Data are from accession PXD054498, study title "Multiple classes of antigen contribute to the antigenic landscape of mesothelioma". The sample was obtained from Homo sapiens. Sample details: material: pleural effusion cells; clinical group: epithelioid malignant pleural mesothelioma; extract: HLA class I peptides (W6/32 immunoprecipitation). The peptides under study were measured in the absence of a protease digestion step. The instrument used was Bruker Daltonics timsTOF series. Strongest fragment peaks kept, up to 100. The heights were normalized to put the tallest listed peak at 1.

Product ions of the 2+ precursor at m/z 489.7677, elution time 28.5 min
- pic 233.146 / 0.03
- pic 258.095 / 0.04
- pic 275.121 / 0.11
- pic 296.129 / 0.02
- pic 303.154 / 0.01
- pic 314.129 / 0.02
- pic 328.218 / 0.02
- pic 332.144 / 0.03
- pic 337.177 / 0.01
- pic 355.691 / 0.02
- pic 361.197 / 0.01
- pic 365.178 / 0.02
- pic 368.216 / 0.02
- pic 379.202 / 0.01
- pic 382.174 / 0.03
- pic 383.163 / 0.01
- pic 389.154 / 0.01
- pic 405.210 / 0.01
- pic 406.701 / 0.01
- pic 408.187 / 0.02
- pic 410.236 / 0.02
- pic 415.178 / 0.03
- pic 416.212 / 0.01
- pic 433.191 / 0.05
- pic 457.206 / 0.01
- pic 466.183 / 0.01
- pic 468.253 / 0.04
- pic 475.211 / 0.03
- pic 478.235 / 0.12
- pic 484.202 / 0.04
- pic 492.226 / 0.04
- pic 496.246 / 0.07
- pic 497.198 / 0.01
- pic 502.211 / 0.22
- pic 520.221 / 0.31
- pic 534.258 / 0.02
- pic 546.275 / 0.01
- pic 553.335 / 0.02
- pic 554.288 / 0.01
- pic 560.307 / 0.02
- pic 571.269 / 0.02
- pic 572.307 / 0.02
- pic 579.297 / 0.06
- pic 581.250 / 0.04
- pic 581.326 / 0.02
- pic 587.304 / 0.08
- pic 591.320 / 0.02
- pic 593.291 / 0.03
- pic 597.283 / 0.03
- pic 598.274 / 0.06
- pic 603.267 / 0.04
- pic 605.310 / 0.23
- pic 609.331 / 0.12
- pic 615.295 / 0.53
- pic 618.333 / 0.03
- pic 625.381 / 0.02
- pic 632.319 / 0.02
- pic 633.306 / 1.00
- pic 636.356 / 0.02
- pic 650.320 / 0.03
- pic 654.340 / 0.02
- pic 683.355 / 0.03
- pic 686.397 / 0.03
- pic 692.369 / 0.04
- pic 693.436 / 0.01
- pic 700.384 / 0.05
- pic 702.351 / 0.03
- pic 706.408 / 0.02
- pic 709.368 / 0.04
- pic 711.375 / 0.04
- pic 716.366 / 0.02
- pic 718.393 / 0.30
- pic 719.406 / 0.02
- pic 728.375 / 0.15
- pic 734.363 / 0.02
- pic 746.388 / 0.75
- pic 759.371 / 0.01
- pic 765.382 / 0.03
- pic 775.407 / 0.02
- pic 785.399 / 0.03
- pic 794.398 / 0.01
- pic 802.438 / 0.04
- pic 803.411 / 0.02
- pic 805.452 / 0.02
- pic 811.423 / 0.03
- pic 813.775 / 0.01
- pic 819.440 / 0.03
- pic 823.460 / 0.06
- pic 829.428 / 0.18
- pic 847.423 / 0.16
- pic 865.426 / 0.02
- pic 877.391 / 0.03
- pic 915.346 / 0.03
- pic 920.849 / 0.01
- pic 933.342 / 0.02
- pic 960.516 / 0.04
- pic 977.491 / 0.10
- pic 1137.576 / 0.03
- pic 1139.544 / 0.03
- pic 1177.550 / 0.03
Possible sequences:
1) HHGTSILTL [firm]
Modified residues: none
Formula: C43H71N13O13
Calculated mass: 977.5294 Da
Error: -8.8 ppm
Explained intensity: 66%
Backbone bonds with an ion: 7 of 8
Protein match: PCNA-interacting partner (PARPBP, Q9NWS1)
Residues: 385-393
Species: Homo sapiens
Measured neutral mass: 977.521 Da
Peak identities:
  233.146 y2
  275.121 b2
  332.144 b3
  433.191 b4
  520.221 b5
  633.306 b6
  746.388 b7
  847.423 b8
  328.218 y3-H2O
  686.397 y7-H2O
  823.460 y8-H2O
  314.129 b3-H2O
  415.178 b4-H2O
  502.211 b5-H2O
  615.295 b6-H2O
  728.375 b7-H2O
  829.428 b8-H2O
  492.226 a5
  605.310 a6
  718.393 a7
  819.440 a8
  296.129 int(HGT)
  383.163 int(HGTS)
  719.406 a7+i